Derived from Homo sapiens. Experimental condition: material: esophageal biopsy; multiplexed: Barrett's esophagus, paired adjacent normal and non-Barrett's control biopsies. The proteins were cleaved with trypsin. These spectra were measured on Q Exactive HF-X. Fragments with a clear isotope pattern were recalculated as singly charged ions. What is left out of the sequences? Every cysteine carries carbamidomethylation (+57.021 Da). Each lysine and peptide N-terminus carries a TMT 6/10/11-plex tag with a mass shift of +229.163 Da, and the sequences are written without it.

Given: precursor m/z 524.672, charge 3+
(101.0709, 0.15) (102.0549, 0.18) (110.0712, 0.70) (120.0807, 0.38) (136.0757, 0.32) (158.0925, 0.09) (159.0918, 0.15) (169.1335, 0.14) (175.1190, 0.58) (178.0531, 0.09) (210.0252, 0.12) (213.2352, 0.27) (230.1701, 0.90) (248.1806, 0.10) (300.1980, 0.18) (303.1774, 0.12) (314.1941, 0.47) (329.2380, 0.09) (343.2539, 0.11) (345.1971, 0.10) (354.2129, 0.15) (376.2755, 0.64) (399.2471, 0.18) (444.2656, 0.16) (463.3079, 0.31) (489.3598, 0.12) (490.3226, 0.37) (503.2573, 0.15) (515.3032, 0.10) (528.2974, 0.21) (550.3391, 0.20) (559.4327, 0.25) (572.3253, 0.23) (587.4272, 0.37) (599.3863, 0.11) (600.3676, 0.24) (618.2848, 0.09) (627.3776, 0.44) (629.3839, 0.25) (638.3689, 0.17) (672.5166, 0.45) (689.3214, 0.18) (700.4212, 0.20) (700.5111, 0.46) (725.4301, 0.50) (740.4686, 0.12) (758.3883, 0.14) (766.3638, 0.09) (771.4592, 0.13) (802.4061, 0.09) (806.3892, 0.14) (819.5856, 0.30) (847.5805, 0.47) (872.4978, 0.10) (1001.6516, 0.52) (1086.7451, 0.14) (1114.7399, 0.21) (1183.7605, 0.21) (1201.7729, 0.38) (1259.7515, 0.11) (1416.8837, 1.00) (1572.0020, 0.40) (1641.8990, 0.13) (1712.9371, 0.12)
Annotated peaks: 175.12 y1 | 725.43 y7 | 872.50 y8 | 587.43 b1 | 700.51 b2 | 847.58 b3 | 1001.65 b5 | 1114.74 b6 | 1201.77 b7 | 158.09 y1-NH3 | 354.21 y3-NH3 | 1183.76 b7-H2O | 559.43 a1 | 672.52 a2 | 819.59 a3 | 1086.75 a6 | 1572.00 parent | 120.08 imm(F) | 230.17 intact tag
First choice: KIFPGLSPVR
Match confidence: confident
PTMs: only the fixed ones
Elemental formula: C69[13C]8H128N16[15N]2O16
Monoisotopic mass: 1570.9965 Da
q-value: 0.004
Species: Homo sapiens
Order not shown by the fragments: P4-G5, P8-V9